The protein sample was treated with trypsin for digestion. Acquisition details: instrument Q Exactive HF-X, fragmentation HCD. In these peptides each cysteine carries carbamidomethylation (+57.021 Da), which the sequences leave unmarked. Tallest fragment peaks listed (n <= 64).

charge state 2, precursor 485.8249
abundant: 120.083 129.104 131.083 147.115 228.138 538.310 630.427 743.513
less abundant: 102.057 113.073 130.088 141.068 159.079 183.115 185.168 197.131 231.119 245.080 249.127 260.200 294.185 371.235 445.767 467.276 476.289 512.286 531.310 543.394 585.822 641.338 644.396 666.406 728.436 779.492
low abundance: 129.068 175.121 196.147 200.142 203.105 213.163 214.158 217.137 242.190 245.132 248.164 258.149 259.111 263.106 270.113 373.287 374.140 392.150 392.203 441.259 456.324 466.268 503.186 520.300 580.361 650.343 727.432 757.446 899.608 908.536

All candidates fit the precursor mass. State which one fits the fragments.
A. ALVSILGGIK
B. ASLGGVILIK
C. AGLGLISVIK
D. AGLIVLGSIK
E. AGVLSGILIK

It's E: AGVLSGILIK.

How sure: high, 99%
Fragment assignments: 129.068 = b2, 129.104 = y1-H2O, 130.088 = y1-NH3, 147.115 = y1, 200.142 = a3, 228.138 = b3, 242.190 = y2-H2O, 258.149 = int. LSG, 260.200 = y2, 371.235 = int. LSGI, 373.287 = y3, 543.394 = y5, 630.427 = y6, 743.513 = y7, 899.608 = y9
Likely also present: GTEFDELKPFFK, charge 3, m/z 486.59; its peaks: 159.079 = b2, 294.185 = y2, 441.259 = y3, 538.310 = y4, 666.406 = y5, 779.492 = y6, 908.536 = y7